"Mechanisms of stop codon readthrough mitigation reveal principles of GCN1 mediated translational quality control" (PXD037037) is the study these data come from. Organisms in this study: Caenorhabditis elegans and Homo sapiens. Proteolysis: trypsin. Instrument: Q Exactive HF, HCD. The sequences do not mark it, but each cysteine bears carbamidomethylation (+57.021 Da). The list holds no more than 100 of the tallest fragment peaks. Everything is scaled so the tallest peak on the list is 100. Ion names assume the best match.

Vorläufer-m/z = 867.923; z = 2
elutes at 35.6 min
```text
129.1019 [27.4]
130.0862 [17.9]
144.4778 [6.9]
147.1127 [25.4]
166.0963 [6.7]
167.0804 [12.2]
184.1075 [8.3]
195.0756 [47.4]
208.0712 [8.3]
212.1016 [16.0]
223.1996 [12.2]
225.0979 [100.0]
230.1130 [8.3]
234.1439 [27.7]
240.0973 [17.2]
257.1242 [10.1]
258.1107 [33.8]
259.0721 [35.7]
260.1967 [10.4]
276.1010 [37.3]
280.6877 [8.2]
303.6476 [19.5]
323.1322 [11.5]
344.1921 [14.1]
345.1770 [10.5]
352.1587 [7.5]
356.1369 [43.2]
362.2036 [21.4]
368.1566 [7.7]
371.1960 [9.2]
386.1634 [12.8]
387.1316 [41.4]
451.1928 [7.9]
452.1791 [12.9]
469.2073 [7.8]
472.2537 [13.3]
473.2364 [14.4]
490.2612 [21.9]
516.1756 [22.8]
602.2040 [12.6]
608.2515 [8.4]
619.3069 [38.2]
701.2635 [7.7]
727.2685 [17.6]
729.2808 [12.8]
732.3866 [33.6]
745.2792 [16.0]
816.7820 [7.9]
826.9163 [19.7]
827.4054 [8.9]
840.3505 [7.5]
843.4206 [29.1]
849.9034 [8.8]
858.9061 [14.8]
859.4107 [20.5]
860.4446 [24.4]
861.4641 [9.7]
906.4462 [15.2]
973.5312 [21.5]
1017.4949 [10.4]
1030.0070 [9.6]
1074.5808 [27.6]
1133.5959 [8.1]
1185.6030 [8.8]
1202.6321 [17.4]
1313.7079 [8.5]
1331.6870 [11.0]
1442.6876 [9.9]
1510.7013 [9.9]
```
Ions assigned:
y(1)	147.1127
y(2)	234.1439
y(3)	362.2036
y(4)	490.2612
y(5)	619.3069
y(6)	732.3866
y(7)	860.4446
y(8)	973.5312
y(9)	1074.5808
y(10)	1202.6321
y(11)	1331.6870
b(2)	276.1010
y(1)-H2O	129.1019
y(1)-NH3	130.0862
y(3)-H2O	344.1921
y(3)-NH3	345.1770
y(4)-H2O	472.2537
y(4)-NH3	473.2364
y(7)-NH3	843.4206
y(10)-NH3	1185.6030
b(2)-CH4SO	212.1016
b(2)-NH3	259.0721
b(3)-NH3	387.1316
b(4)-CH4SO	469.2073
b(4)-NH3	516.1756
b(6)-NH3	745.2792
parent-H2O^2	858.9061
parent-NH3^2	859.4107
int(QT)	230.1130
int(QE-H2O)	240.0973
int(QQ)	257.1242
int(QE)	258.1107
int(QEQ-H2O)	368.1566
int(QEQ)	386.1634
Peptide call: QM[Oxidation]QEQTLQLEQQSK
Est. probability: 0.99
Mods: oxidation on M2
Molecular formula: C70H119N21O28S
Calculated mass: 1733.8254 Da
Matched intensity: 57%
Backbone bonds with an ion: 12 of 13
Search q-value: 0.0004
Precursor neutral mass: 1733.831 Da